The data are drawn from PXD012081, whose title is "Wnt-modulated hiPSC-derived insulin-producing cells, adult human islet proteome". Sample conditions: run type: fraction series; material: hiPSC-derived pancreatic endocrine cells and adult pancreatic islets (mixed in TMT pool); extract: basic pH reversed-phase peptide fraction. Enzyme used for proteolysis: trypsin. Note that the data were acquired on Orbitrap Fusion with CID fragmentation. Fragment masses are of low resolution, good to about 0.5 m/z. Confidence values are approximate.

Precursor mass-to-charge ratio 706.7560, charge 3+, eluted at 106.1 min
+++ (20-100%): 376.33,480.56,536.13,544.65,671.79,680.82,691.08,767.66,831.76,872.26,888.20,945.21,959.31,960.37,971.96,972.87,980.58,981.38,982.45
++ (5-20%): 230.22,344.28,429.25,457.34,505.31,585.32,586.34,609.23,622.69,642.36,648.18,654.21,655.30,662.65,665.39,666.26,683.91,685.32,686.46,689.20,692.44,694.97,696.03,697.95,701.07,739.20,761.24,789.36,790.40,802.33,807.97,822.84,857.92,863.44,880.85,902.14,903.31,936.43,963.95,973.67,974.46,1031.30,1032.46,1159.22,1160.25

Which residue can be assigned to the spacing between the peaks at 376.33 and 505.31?
It works out to 128.98, which fits glutamate (E) (residue mass 129.04).

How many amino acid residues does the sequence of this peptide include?
The peptide has 12 residues.

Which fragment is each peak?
[(376.33, "y(1)"), (505.31, "y(2)"), (959.31, "y(4)"), (480.56, "y(4)^2"), (544.65, "y(5)^2"), (609.23, "y(6)^2"), (665.39, "y(7)^2"), (739.20, "y(8)^2"), (767.66, "y(9)^2"), (831.76, "y(10)^2"), (888.20, "y(11)^2"), (344.28, "b(1)"), (457.34, "b(2)"), (585.32, "b(3)"), (642.36, "b(4)"), (789.36, "b(5)"), (872.26, "b(11)^2"), (429.25, "a(2)"), (761.24, "a(5)"), (701.07, "precursor-H2O^3"), (790.40, "b(5) 13C")]

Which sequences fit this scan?
[TMT6plex]-NLQGFLEQPK[TMT6plex]EK[TMT6plex]
Confidence: firm

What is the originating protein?
E3 ubiquitin-protein ligase UBR4 (UBR4, Q5T4S7), residues 5013 to 5024.

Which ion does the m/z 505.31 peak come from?
The signal at m/z 505.31 corresponds to y(2), namely the last 2 residues (EK), charge 1+.

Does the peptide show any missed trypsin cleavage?
Cleavage did not occur after K10; the total is 1.

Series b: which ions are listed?
b1, b2, b3, b4, b5 and b11.